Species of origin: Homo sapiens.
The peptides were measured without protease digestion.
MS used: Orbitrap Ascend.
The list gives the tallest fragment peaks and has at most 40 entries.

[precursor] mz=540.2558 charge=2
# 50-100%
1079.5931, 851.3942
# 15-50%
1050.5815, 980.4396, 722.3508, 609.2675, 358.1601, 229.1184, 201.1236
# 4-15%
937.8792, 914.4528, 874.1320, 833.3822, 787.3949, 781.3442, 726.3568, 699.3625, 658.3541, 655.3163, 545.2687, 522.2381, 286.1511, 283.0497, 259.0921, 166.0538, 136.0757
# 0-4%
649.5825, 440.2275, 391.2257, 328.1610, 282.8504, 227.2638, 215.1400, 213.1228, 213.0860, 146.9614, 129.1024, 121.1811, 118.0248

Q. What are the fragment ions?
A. 166.0538 = y1, 609.2675 = y5, 722.3508 = y6, 851.3942 = y7, 980.4396 = y8, 229.1184 = b2, 358.1601 = b3, 914.4528 = b8, 545.2687 = y5-CH4SO, 658.3541 = y6-CH4SO, 787.3949 = y7-CH4SO, 833.3822 = y7-H2O, 201.1236 = a2, 259.0921 = internal-EE

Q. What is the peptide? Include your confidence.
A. VEEIGRTEM(ox) - very strong, 99%

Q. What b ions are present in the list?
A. b2, b3 and b8.

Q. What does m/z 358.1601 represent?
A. Ion b3 is the peak at m/z 358.1601: the first 3 residues (VEE), charge 1+.

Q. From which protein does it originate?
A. MAP3K12-binding inhibitory protein 1 (MBIP, Q9NS73), residues 101 to 109.

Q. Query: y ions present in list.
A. y1, y5, y6, y7 and y8.